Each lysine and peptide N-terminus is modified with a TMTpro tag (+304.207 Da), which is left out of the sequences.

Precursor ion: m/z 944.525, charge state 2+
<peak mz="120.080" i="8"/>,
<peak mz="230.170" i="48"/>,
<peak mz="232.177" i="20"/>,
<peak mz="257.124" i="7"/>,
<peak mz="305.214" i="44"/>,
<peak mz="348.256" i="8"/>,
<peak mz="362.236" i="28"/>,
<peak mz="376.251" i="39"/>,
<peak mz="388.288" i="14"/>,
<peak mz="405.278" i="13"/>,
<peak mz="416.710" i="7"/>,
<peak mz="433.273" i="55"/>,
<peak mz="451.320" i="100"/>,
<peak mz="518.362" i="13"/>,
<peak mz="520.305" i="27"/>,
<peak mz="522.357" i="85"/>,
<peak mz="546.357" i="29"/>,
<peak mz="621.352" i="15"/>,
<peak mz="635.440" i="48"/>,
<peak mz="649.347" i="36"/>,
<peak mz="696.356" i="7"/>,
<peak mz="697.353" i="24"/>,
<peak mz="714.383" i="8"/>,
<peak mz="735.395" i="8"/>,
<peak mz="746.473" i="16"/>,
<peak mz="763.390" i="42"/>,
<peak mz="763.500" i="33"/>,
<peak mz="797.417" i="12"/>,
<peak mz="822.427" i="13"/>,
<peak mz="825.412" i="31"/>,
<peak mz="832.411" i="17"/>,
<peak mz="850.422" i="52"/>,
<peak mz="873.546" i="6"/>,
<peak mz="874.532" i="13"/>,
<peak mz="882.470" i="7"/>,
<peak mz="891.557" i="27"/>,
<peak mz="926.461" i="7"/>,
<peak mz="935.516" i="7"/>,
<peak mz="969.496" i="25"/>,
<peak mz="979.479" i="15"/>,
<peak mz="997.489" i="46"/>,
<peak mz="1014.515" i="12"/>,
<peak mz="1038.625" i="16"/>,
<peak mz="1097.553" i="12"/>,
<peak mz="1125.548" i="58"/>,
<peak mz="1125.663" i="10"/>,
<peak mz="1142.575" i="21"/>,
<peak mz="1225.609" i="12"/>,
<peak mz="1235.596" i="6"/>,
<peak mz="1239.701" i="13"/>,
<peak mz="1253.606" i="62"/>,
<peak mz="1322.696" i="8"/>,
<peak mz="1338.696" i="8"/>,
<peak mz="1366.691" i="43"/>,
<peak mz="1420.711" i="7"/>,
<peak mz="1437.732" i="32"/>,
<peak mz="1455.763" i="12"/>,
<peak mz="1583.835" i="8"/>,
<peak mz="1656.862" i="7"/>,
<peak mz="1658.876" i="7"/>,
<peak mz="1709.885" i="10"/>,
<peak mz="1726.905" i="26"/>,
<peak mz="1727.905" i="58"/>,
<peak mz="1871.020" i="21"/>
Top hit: GASENSFQQLAK, 0.99
Calculated mass: 1887.0347 Da | Share of listed intensity explained: 70% | Cleavages seen: 11 of 11 | From protein: GTP-binding protein (Ifi47, Q61635) | Protein positions: 11-22 | Organism: Mus musculus
Labelled peaks:
451.320	y1
522.357	y2
635.440	y3
763.500	y4
891.557	y5
1038.625	y6
1125.663	y7
1239.701	y8
1455.763	y10
362.236	b1
433.273	b2
520.305	b3
649.347	b4
763.390	b5
850.422	b6
997.489	b7
1125.548	b8
1253.606	b9
1366.691	b10
1437.732	b11
746.473	y4-17
874.532	y5-17
832.411	b6-18
979.479	b7-18
1235.596	b9-18
1420.711	b11-17
405.278	a2
621.352	a4
735.395	a5
822.427	a6
969.496	a7
1097.553	a8
1225.609	a9
1338.696	a10
935.516	precursor-18(2+)
257.124	QQ internal
120.080	imm F
305.214	intact tag

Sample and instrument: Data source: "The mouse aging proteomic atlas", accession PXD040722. Organism: Mus musculus. Sample conditions: strain: C57BL/6J; genotype: wild type; mixed in run: ages 6, 15, 24 and 30 months. The digest was prepared with trypsin. The peptides were measured on Orbitrap Fusion Lumos.